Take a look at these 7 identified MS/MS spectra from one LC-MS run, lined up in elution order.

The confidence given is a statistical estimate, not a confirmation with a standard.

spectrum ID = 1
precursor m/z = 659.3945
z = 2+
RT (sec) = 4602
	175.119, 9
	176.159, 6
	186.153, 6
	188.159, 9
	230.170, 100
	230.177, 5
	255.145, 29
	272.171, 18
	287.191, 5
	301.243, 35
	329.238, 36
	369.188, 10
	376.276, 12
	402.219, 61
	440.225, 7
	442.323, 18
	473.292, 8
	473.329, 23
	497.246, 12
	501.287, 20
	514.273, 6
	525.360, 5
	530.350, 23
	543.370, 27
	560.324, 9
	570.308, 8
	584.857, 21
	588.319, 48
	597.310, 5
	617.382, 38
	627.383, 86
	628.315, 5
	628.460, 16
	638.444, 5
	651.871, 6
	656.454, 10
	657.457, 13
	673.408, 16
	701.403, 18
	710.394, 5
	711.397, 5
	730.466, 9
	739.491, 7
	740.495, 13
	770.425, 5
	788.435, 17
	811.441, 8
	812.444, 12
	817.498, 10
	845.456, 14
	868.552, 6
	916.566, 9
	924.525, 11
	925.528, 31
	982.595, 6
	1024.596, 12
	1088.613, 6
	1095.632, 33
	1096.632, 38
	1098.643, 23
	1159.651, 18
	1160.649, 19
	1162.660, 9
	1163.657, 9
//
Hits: {"(tmt)-GDVSISGPK(tmt)": "99%"}
Peak labels: tag ion = 230.170 | b1 = 287.191 | y1 = 376.276 | b2 = 402.219 | a3 = 473.292 | y2 = 473.329 | b3 = 501.287 | y3 = 530.350 | a4 = 560.324 | b4-H2O = 570.308 | b4 = 588.319 | y4 = 617.382 | a5 = 673.408 | b5 = 701.403 | y5 = 730.466 | b6-H2O = 770.425 | b6 = 788.435 | y6 = 817.498 | b7 = 845.456 | y7 = 916.566

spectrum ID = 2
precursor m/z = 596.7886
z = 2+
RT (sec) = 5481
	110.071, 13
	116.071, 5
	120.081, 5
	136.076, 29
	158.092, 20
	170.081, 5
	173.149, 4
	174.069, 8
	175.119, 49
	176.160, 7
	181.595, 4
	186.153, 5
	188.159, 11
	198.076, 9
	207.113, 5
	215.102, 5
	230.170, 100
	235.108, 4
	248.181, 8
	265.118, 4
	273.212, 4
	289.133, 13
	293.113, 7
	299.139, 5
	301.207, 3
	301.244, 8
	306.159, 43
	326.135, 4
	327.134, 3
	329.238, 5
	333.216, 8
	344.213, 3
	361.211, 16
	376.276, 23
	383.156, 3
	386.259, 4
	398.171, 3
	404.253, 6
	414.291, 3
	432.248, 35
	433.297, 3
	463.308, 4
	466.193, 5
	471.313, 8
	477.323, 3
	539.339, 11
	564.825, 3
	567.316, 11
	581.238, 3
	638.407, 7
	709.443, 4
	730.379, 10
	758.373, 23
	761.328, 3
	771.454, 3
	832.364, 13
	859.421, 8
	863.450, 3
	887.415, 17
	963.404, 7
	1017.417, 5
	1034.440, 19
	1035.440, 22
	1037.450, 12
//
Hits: {"(tmt)-MAYYEMR": "95%"}
Peak labels: immonium Y = 136.076 | y1-NH3 = 158.092 | y1 = 175.119 | AY-CO internal = 207.113 | tag ion = 230.170 | AY internal = 235.108 | YE-CO internal = 265.118 | y2-NH3 = 289.133 | YE internal = 293.113 | YY-CO internal = 299.139 | y2 = 306.159 | YY internal = 327.134 | a1 = 333.216 | b1 = 361.211 | AYY internal = 398.171 | a2 = 404.253 | b2 = 432.248 | a3 = 567.316 | y4-NH3 = 581.238 | a4 = 730.379 | b4 = 758.373 | y5 = 761.328 | y6 = 832.364 | a5 = 859.421 | b5 = 887.415

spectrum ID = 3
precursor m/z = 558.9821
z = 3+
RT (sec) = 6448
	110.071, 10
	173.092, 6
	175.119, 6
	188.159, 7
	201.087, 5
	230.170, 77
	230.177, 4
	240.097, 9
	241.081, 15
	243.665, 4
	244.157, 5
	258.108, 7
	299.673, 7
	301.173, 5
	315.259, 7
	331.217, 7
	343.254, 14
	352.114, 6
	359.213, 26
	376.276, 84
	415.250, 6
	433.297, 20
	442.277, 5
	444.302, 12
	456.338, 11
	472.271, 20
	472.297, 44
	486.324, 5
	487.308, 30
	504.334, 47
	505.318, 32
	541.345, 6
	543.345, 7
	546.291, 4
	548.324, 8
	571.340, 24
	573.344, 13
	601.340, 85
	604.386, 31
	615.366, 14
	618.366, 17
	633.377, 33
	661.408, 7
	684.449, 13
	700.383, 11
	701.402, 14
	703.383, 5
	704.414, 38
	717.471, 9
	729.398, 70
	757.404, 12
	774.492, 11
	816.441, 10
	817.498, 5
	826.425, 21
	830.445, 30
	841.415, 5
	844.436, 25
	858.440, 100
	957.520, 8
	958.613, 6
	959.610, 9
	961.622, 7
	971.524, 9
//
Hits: {"(tmt)-ELEQELAEQK(tmt)": "99%"}
Peak labels: AE-CO internal = 173.092 | AE internal = 201.087 | tag ion = 230.170 | EQ-H2O internal = 240.097 | y2-NH3^2 = 244.157 | EQ internal = 258.108 | a1 = 331.217 | b1 = 359.213 | y1 = 376.276 | a2 = 444.302 | b2 = 472.297 | y2-H2O = 486.324 | y2-NH3 = 487.308 | y2 = 504.334 | a3 = 573.344 | b3 = 601.340 | y3-H2O = 615.366 | y3 = 633.377 | a4 = 701.402 | y4 = 704.414 | b4 = 729.398 | y5 = 817.498 | a5 = 830.445 | b5-NH3 = 841.415 | b5 = 858.440 | b6 = 971.524
Probably co-isolated: (tmt)-NAGVEGSLIVEK(tmt) (3+, m/z 558.67): b2 = 415.250 | b3 = 472.271 | y2 = 505.318 | b4 = 571.340 | y3 = 604.386 | b5 = 700.383 | y4 = 717.471 | b6 = 757.404 | b7 = 844.436 | b8 = 957.520

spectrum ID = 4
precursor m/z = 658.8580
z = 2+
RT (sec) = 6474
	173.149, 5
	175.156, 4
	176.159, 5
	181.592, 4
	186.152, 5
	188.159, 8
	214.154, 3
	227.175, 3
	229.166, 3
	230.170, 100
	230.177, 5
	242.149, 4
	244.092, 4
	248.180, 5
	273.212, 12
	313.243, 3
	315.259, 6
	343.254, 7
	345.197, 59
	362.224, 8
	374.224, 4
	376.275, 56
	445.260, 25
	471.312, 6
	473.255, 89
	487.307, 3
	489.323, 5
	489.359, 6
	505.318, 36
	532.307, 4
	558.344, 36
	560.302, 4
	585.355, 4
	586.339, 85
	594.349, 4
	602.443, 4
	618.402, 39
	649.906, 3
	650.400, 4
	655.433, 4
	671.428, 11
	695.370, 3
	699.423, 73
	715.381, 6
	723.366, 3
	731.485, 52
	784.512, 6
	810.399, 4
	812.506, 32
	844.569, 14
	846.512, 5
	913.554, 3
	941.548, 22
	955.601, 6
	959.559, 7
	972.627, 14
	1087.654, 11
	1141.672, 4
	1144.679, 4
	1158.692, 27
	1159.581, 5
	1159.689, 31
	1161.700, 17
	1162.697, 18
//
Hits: {"(tmt)-GSWYSMK(tmt)": "90%"}
Peak labels: tag ion = 230.170 | b2 = 374.224 | y1 = 376.275 | a3 = 532.307 | b3 = 560.302 | y3 = 594.349 | a4 = 695.370 | b4 = 723.366 | b5 = 810.399

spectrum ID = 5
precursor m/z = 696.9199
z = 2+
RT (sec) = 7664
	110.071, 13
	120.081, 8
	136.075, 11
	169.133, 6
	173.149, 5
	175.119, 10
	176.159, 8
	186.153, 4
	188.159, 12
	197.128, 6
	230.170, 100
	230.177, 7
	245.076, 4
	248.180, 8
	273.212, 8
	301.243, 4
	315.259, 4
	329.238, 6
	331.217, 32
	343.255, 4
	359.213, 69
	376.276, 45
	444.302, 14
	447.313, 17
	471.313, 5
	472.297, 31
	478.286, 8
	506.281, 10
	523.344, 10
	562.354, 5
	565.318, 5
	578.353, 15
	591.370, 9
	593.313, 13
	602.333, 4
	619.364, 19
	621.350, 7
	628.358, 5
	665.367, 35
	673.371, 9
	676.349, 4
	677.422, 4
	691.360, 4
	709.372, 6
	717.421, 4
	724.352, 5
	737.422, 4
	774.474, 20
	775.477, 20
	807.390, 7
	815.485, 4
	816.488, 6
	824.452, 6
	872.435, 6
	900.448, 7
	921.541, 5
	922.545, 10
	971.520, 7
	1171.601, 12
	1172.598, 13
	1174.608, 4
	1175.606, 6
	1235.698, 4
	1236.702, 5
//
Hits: {"(tmt)-EIFPVMAK(tmt)": "99%"}
Peak labels: immonium F = 120.081 | tag ion = 230.170 | a1 = 331.217 | b1 = 359.213 | y1 = 376.276 | a2 = 444.302 | y2 = 447.313 | b2 = 472.297 | y3 = 578.353 | a3 = 591.370 | b3 = 619.364 | y4 = 677.422 | y5 = 774.474 | y5 isotope = 775.477 | b5 = 815.485 | y6 = 921.541

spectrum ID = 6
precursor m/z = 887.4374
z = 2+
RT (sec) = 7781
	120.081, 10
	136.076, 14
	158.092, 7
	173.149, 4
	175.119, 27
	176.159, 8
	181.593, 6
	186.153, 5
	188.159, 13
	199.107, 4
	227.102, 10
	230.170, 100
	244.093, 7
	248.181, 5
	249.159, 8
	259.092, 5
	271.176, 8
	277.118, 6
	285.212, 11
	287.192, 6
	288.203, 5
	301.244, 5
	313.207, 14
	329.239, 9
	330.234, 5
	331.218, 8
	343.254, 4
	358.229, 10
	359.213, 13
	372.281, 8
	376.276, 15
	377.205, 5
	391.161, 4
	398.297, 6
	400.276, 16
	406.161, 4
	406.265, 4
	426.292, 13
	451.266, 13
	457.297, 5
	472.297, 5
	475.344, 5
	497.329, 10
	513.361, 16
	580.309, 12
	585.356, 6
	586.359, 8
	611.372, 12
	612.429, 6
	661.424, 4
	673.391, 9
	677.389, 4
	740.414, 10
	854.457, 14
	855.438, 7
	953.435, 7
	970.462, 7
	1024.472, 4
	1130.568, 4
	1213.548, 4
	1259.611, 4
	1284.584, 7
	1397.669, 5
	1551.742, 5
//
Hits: {"(tmt)-M(ox)LANENFEEYLR": "99%"}
Peak labels: immonium F = 120.081 | immonium Y = 136.076 | y1-NH3 = 158.092 | y1 = 175.119 | tag ion = 230.170 | y2-NH3 = 271.176 | y2 = 288.203 | b1 = 377.205 | ENF internal = 391.161 | FEE internal = 406.161 | b2-CH4SO = 426.292 | y3 = 451.266 | b3-CH4SO = 497.329 | y4 = 580.309 | b4-CH4SO = 611.372 | b5-CH4SO = 740.414 | b6-CH4SO = 854.457 | precursor-CH4SO^2 = 855.438 | y7-NH3 = 953.435 | y7 = 970.462 | b8-CH4SO = 1130.568 | y9 = 1213.548 | b9-CH4SO = 1259.611 | y10 = 1284.584 | y11 = 1397.669

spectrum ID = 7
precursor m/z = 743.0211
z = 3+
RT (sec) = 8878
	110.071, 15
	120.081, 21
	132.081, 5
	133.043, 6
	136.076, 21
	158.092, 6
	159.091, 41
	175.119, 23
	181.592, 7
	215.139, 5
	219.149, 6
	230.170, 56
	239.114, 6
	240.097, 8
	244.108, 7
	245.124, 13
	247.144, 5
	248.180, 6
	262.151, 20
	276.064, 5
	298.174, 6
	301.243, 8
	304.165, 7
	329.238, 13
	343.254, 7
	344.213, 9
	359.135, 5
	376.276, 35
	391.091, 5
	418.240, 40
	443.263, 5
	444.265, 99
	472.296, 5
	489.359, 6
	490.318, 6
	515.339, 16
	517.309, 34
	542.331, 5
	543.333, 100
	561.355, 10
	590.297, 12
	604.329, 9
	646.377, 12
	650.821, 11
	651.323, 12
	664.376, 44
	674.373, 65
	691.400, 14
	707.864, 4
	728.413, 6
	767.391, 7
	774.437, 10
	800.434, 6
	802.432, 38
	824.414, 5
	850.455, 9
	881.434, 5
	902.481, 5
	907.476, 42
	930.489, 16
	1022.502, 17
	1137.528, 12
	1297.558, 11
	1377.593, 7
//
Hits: {"(tmt)-VDVMQQC(cam)DDGWFVGVSR": "99%"}
Peak labels: immonium F = 120.081 | immonium C(cam) = 133.043 | y1-NH3 = 158.092 | immonium W = 159.091 | y1 = 175.119 | FV-CO internal = 219.149 | tag ion = 230.170 | GW internal = 244.108 | y2-NH3 = 245.124 | FV internal = 247.144 | y2 = 262.151 | C(cam)D internal = 276.064 | a1 = 301.243 | FVG internal = 304.165 | b1 = 329.238 | DGW internal = 359.135 | C(cam)DD internal = 391.091 | y4 = 418.240 | b2 = 444.265 | a3 = 515.339 | y5 = 517.309 | b3 = 543.333 | a4 = 646.377 | y6 = 664.376 | b4 = 674.373 | a5 = 774.437 | b5 = 802.432 | y7 = 850.455 | y8 = 907.476 | b6 = 930.489 | y9 = 1022.502 | y10 = 1137.528 | y11 = 1297.558 | b10 = 1377.593

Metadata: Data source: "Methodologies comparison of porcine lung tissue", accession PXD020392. The sample material stems from Sus scrofa domesticus. Lung proteins extracted by boiling in SDS/NP-40 lysis buffer, BCA and in-gel quantitation, TMT 11-plex labelling, peptide fractionation, Orbitrap LC-MS with MS2, SPS-MS3 or RTS-MS3 acquisition. Sample details: material: lung tissue; tmt mix: control and hydrogen sulfide inhalation lung samples; fraction: fraction 4. The peptides result from digestion with trypsin. Fragmentation: HCD; instrument: Orbitrap Fusion Lumos.